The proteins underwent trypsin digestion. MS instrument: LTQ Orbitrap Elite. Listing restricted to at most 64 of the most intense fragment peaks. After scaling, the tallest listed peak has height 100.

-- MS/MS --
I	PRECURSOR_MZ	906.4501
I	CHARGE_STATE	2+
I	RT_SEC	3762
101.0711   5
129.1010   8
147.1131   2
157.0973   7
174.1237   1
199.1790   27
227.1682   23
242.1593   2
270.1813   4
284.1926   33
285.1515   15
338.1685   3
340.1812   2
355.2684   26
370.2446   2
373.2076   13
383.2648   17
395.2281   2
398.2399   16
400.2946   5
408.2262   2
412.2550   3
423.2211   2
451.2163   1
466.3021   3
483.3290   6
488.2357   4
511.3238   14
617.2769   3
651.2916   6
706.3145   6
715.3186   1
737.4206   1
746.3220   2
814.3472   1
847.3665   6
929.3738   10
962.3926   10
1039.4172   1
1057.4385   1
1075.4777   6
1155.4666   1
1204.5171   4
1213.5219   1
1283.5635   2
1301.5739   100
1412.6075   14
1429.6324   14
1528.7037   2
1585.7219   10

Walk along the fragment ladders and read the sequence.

Given a precursor m/z of 906.4501 and a charge of 2+, the neutral mass equals 1810.886 Da.

The y ions, taken from the C-terminus, build up from water plus a proton (19.018):
y1 147.1131: +128.0953 = K
y3 373.2076: +226.0945 = perhaps E + P (order unknown)
y4 488.2357: +115.0281 = D
y5 617.2769: +129.0412 = E
y6 746.3220: +129.0451 = E
y7 847.3665: +101.0445 = T
y8 962.3926: +115.0261 = D
y9 1075.4777: +113.0851 = L/I
y10 1204.5171: +129.0394 = E
y11 1301.5739: +97.0568 = P
y12 1429.6324: +128.0585 = Q
y13 1528.7037: +99.0713 = V
y14 1585.7219: +57.0182 = G
Step from the final y ion to the whole peptide (MH+): 226.17 = a mass that would fit L/I + L/I

b series, read from the N-terminus, beginning at a proton (1.007):
b(n) 284.1926: +283.1853 = an unresolved gap
b(n) 383.2648: +99.0722 = V
b(n) 511.3238: +128.0590 = Q
b(n) 737.4206: +226.0968 = perhaps E + P (order unknown)

Sequence with mass gaps: <226.17>GVQPELDTEED<226.0945>K. Any L could be I.

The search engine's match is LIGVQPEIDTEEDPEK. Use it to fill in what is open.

LI weighs 226.168, for the gap of 226.17.
PE weighs 226.095, for the gap of 226.0945.
Whole peptide: calculated 1810.884 Da, measured 1810.886.

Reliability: 0.99
What each peak is:
imm. Q 101.0711
y1-18 129.1010
y1 147.1131
GV internal 157.0973
a2 199.1790
IGV internal 270.1813
b3 284.1926
a4 355.2684
y3 373.2076
b4 383.2648
IGVQ internal 398.2399
a5 483.3290
y4 488.2357
b5 511.3238
y5 617.2769
y11^2+ 651.2916
y12-18^2+ 706.3145
y12^2+ 715.3186
b7 737.4206
y6 746.3220
y7 847.3665
y8 962.3926
y9 1075.4777
y10 1204.5171
y11-18 1283.5635
y11 1301.5739
y12-17 1412.6075
y12 1429.6324
y13 1528.7037
y14 1585.7219